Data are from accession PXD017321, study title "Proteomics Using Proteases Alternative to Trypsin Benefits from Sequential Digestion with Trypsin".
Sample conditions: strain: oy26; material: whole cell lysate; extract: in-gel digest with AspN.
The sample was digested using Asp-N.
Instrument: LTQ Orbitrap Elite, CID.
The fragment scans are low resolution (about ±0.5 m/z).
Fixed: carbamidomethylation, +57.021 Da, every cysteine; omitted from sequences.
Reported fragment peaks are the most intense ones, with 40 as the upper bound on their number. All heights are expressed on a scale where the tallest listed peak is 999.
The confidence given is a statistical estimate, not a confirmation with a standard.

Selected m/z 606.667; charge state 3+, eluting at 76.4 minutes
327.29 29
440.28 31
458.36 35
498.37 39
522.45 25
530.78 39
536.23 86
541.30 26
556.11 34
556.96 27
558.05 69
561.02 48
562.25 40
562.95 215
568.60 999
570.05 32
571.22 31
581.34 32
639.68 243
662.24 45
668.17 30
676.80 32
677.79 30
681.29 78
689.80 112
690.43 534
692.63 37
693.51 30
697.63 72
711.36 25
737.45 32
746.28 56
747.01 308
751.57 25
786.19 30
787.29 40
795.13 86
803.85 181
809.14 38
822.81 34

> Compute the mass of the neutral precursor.
The expression (m/z − 1.00728) × 3 evaluates to 1816.979 Da.

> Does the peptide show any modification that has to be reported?
No reportable modification.

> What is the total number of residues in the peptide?
The peptide has 16 residues.

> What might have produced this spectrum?
DPNLTYAKSLVARVDR
Certainty: secure, 99%

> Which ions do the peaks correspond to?
568.60 y15³⁺, 639.68 y11²⁺, 803.85 y14²⁺, 689.80 y12²⁺, 536.23 y14³⁺, 558.05 y10²⁺, 458.36 y8²⁺, 440.28 b4, 541.30 b5, 522.45 y9²⁺

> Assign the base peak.
m/z 568.60 is due to y15³⁺, that is, the last 15 residues (PNLTYAKSLVARVDR), charge 3+.

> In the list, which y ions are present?
y8, y9, y10, y11, y12, y14 and y15.

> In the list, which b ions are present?
b4 and b5.

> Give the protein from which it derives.
Phosphoglucomutase (SPBC32F12.10, O74374), residues 253 to 268.